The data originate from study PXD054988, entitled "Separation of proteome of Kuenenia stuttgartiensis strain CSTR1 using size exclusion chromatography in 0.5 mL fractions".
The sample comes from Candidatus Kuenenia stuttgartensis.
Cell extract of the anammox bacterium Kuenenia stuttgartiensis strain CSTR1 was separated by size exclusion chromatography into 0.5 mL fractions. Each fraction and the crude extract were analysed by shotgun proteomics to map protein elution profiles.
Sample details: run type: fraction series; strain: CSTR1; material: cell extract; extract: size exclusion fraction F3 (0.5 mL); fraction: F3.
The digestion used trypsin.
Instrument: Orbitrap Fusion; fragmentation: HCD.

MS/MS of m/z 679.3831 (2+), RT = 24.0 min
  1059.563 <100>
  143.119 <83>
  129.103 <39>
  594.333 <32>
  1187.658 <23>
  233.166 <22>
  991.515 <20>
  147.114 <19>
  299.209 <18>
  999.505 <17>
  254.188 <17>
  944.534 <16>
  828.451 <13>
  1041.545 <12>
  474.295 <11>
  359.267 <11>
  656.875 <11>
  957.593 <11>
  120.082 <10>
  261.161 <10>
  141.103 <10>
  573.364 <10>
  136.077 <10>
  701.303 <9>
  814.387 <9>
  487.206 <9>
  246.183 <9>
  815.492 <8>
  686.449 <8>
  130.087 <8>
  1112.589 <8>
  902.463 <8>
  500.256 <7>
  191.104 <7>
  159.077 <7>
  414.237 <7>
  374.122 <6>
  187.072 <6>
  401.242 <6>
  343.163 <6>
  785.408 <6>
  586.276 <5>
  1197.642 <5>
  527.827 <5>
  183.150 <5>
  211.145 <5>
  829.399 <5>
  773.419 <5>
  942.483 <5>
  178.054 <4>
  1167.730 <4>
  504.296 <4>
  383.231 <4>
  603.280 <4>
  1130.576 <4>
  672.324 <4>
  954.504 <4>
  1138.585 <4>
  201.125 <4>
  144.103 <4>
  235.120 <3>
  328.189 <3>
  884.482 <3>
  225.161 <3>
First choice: (cam)-LKDEEIVDLVK (75%)
Neutral mass: 1356.752 Da
Peak labels:
mz,ion
147.114,y1
246.183,y2
359.267,y3
474.295,y4
573.364,y5
686.449,y6
815.492,y7
944.534,y8
1059.563,y9
1187.658,y10
594.333,y10^2
299.209,b2
414.237,b3
672.324,b5
785.408,b6
884.482,b7
999.505,b8
500.256,b8^2
1112.589,b9
129.103,y1-H2O
130.087,y1-NH3
1041.545,y9-H2O
143.119,a1
328.189,IVD internal
374.122,DEE internal
487.206,DEEI internal